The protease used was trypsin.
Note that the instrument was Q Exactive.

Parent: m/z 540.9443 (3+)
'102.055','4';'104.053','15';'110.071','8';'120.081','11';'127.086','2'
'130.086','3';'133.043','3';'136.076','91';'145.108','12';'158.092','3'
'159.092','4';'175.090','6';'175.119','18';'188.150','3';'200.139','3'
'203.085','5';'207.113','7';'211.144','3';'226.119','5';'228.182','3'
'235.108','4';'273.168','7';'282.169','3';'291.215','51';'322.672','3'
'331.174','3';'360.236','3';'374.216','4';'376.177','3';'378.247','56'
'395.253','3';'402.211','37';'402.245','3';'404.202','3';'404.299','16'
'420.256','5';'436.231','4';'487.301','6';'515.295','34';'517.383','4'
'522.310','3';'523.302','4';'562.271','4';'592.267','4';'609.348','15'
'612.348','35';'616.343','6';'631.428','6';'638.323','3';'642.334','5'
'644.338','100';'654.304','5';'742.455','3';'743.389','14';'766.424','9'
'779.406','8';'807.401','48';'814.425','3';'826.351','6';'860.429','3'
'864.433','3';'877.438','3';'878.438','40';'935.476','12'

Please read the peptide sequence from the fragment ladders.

Charge 3+ and m/z 540.9443 put the neutral mass of the precursor at 1619.811 Da.

y series from the C-terminal end, starting value H2O + H+ (19.018):
y1 291.215: +272.197 = K(+144.10)
y2 378.247: +87.032 = S
y4 612.348: +234.101 = maybe A + Y, or F + S, or H + P; order not shown
y5 743.389: +131.041 = M
y6 814.425: +71.036 = A
Last y ion to MH+: 806.39 = an unresolved gap

From the N-terminus, the b series, with one proton (1.007) as its origin:
b ion 273.168: +272.161 = maybe Q, or A + G, after taking off the terminal +144.10; order not shown
b ion 402.211: +129.043 = E
b ion 515.295: +113.084 = L/I
b ion 644.338: +129.043 = E
b ion 807.401: +163.063 = Y
b ion 878.438: +71.037 = A

These steps get as far as <gap 272.161>ELEYAM<gap 234.101>SK[+144.1021], leaving the gaps open. Mass does not tell L from I, so L stands for either.

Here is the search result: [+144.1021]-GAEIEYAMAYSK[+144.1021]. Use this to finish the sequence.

- [+144.1021]-GA: calculated 272.161, observed 272.161
- AY: calculated 234.100, observed 234.101
The whole peptide comes to 1619.811 Da, against 1619.811 measured.

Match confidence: very strong
Peak annotations:
  291.22 y1
  378.25 y2
  612.35 y4
  743.39 y5
  814.43 y6
  273.17 b2
  402.21 b3
  515.30 b4
  644.34 b5
  807.40 b6
  878.44 b7
  360.24 y2-H2O
  523.30 y3-H2O
  860.43 b7-H2O
  374.22 a3
  487.30 a4
  616.34 a5
  779.41 a6
  175.09 int(AM-CO)
  203.09 int(AM)
  207.11 int(YA-CO)
  235.11 int(YA)
  102.06 E immonium
  104.05 M immonium
  136.08 Y immonium
  145.11 tag ion